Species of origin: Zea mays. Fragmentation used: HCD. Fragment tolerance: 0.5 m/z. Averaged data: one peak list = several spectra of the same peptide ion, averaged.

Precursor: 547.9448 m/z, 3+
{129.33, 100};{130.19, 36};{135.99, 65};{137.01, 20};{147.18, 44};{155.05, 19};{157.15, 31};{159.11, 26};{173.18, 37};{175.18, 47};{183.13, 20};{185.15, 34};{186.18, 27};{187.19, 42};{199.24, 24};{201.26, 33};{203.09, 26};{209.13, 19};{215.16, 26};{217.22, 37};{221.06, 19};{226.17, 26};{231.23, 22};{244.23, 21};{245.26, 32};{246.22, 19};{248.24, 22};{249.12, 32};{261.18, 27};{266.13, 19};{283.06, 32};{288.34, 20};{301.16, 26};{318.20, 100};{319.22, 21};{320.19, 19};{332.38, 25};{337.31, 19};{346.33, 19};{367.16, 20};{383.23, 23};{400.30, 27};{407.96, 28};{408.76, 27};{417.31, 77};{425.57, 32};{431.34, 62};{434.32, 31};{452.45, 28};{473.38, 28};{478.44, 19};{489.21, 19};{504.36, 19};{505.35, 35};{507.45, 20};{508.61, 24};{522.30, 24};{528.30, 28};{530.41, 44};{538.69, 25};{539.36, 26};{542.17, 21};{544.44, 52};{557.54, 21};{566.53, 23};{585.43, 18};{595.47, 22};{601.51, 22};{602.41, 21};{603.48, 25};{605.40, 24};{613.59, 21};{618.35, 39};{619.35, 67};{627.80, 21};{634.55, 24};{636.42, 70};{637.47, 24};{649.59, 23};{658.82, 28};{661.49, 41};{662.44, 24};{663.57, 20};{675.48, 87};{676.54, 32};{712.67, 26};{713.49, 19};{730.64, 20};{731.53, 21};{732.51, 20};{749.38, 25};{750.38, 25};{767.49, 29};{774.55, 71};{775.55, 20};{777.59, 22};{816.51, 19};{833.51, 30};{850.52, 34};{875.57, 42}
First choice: QHANANMTIMLVGNK (confidence 0.70) / QHANANMTVMLIGNK (confidence 0.20)
Peaks accounted for (best match):
| m/z | ion |
|---|---|
| 147.18 | y1 |
| 226.17 | b4 2+ |
| 244.23 | y2-NH3 |
| 261.18 | y2 |
| 266.13 | b2 |
| 318.20 | y3 |
| 337.31 | b3 |
| 400.30 | y4-NH3 |
| 417.31 | y4 |
| 522.30 | b5 |
| 530.41 | y5 |
| 613.59 | b11 2+ |
| 618.35 | b6-H2O |
| 636.42 | b6 |
| 637.47 | b6 isotope |
| 661.49 | y6 |
| 767.49 | b7 |
| 774.55 | y7 |
| 775.55 | y7 isotope |
| 875.57 | y8 |